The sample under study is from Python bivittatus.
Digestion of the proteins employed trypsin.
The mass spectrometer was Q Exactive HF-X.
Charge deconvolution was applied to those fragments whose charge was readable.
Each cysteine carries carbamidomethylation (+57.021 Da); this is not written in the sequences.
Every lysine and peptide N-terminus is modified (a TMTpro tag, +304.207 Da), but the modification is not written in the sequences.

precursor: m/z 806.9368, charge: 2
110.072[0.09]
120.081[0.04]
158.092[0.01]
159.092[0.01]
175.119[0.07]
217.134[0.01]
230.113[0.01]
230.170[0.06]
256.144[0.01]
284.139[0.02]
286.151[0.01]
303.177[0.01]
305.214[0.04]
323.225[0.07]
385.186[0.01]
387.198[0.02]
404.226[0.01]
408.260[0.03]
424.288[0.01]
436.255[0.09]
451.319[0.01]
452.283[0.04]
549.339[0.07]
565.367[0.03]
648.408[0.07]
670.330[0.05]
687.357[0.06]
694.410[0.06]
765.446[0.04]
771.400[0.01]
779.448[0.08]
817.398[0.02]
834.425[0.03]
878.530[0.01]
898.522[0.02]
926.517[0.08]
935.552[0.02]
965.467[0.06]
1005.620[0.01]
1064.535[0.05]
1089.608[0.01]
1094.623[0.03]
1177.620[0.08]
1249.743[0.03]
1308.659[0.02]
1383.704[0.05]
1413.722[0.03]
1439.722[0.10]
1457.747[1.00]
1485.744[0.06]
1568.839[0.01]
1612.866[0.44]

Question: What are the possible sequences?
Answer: MLVMFPWTQR, probability 99%

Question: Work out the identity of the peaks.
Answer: 175.12: y1, 303.18: y2, 404.23: y3, 687.36: y5, 834.43: y6, 965.47: y7, 1064.54: y8, 1177.62: y9, 436.26: b1, 549.34: b2, 648.41: b3, 779.45: b4, 926.52: b5, 158.09: y1-NH3, 286.15: y2-NH3, 387.20: y3-NH3, 670.33: y5-NH3, 817.40: y6-NH3, 408.26: a1, 898.52: a5, 1612.87: precursor, 385.19: int(PWT), 120.08: Imm-F, 159.09: Imm-W, 305.21: tag ion

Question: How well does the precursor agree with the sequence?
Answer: Error 0.0 ppm vs. calculated m/z 806.9368.

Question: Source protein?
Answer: Hemoglobin subunit beta-2-like (LOC103064415, A0A9F2WLS5), residues 32 to 41.

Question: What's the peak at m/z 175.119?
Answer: Peak at m/z 175.119, assigned y1: the last residue (R), charge 1+.